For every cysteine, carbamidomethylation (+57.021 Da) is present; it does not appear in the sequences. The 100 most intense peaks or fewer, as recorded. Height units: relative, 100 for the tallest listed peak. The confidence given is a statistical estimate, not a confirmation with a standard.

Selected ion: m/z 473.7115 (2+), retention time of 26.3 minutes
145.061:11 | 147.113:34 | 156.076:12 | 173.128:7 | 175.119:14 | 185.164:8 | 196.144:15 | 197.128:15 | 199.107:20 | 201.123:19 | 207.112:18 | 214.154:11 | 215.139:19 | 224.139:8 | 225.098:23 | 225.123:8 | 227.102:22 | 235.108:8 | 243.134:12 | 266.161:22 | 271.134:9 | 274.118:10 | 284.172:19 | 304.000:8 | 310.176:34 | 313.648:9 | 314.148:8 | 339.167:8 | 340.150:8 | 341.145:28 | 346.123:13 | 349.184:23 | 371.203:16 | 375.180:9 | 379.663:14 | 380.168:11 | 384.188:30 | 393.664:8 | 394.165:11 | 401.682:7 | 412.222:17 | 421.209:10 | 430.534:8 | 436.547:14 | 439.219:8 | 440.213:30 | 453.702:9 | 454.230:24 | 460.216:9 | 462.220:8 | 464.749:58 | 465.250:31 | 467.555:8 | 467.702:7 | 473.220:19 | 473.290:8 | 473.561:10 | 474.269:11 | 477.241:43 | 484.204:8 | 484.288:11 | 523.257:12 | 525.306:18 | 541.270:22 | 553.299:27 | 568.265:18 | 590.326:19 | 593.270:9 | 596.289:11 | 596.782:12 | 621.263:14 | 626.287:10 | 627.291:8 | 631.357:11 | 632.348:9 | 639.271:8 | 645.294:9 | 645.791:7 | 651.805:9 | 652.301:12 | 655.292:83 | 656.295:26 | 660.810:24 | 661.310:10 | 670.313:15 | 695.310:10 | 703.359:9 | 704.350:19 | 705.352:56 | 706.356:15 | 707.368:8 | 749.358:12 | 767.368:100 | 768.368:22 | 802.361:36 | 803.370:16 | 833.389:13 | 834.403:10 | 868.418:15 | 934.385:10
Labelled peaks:
147.113 y1 +K
310.176 y2 +Y
439.219 y3 +E
568.265 y4 +E
655.292 y5 +S
802.361 y6 +F
401.682 y6²⁺
145.061 b2 +GS
421.209 y3-H2O
274.118 b3-H2O
656.295 y5 iso1
803.370 y6 iso1
Top candidate: GSFSEEYK (confident)
PTMs: none; Chemical formula: C42H59N9O16; Monoisotopic mass: 945.4080 Da; Explained intensity: 17%; Source protein: 2',3'-cyclic-nucleotide 3'-phosphodiesterase (CNP, P06623); Protein's organism: Bos taurus; Neutral mass: 945.408 Da; Order not shown by the fragments: G1-S2
Another precursor seems to contribute: LPENVTPEEQHK (3+), giving y2 284.172, b4 454.230, y4 541.270, b5 553.299, y5 670.313, y6 767.368, y7 868.418

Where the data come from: The biological material was derived from Bos taurus. Conditions of this sample: material: testes parenchyma. The peptides result from digestion with trypsin. For these measurements the instrument was Q Exactive and fragmentation was done by HCD.